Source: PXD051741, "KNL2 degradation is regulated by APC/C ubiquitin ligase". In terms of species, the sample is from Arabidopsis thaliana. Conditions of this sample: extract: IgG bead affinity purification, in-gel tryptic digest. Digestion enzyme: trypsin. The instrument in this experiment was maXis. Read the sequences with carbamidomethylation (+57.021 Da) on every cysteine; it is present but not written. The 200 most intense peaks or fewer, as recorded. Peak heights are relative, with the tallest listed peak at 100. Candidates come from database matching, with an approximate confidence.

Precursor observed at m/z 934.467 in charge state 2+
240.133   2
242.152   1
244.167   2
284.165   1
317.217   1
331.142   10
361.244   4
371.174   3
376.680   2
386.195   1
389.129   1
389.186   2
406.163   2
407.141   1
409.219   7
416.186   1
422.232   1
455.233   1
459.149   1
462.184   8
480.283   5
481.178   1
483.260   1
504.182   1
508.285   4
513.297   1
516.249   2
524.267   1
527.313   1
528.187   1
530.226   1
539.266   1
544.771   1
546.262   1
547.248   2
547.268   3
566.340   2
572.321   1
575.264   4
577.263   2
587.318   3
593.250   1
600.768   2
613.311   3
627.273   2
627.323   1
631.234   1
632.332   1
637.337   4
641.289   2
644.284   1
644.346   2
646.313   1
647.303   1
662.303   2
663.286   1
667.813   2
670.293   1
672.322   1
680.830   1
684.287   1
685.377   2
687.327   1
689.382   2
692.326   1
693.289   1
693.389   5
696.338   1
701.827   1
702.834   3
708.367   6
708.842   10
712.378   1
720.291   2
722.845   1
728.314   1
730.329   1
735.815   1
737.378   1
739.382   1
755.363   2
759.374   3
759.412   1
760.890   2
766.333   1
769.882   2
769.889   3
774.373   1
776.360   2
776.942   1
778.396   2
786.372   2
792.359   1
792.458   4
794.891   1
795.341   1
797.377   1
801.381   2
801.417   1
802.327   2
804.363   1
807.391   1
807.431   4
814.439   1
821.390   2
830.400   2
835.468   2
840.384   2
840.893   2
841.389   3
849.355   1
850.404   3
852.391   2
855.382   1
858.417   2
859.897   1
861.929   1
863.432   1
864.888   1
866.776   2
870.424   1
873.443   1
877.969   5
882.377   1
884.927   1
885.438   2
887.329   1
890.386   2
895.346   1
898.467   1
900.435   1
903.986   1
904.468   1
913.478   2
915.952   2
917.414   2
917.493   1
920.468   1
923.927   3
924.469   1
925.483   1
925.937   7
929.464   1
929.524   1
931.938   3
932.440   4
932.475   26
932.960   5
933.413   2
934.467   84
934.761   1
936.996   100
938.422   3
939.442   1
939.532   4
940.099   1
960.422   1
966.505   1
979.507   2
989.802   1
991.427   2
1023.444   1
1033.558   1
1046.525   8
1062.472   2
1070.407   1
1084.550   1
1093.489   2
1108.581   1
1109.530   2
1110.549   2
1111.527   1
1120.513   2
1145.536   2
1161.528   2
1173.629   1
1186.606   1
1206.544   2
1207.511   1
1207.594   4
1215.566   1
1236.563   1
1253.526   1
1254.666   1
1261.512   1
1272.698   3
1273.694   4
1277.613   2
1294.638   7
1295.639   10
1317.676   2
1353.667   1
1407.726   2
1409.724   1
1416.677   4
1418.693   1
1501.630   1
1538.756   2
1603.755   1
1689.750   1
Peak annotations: 317.22 [y3], 480.28 [y4], 835.47 [y7], 966.51 [y8], 1538.76 [y12], 769.89 [y12^2], 516.25 [b4], 644.35 [b5], 1161.53 [b9], 776.36 [b12^2], 539.27 [y9-H2O^2], 760.89 [y12-H2O^2], 627.32 [b5-NH3], 755.36 [b6-H2O], 852.39 [b14-H2O^2], 925.94 [p-NH3^2], 934.47 [p^2]
Candidates, best first:
- DTIWKEEMQQVYLGK (prob. 90%)
Modifications: none
Theoretical neutral mass: 1866.9186 Da
Explained intensity: 20%
Bond coverage: 8 of 14
Protein match: AMP deaminase (AMPD, O80452)
Neutral mass: 1866.919 Da